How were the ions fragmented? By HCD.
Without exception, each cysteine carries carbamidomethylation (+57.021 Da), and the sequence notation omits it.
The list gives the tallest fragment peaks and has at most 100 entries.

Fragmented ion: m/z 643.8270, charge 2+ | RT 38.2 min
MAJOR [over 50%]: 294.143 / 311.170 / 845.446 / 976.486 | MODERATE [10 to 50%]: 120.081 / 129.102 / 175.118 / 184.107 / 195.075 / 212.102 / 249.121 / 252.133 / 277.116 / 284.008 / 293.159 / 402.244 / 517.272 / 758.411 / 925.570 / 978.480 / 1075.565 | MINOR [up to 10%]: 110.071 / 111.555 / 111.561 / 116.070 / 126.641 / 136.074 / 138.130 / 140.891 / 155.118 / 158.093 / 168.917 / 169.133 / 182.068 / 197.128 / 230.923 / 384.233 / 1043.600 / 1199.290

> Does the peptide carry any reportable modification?
No modification to report.

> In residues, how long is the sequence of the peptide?
It has 11 residues.

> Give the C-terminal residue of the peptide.
R = arginine.

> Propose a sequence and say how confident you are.
NPVMSLQDQVR 99%

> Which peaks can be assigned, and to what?
- 976.486: y8
- 845.446: y7
- 294.143: b3-17
- 311.170: b3
- 212.102: b2
- 402.244: y3
- 175.118: y1
- 758.411: y6
- 517.272: y4
- 293.159: b3-18
- 195.075: b2-17
- 184.107: a2
- 197.128: int. PV
- 384.233: y3-18
- 169.133: int. PV-28
- 158.093: y1-17

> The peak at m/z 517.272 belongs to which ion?
The identity of the m/z 517.272 peak is y4: the last 4 residues (DQVR), charge 1+.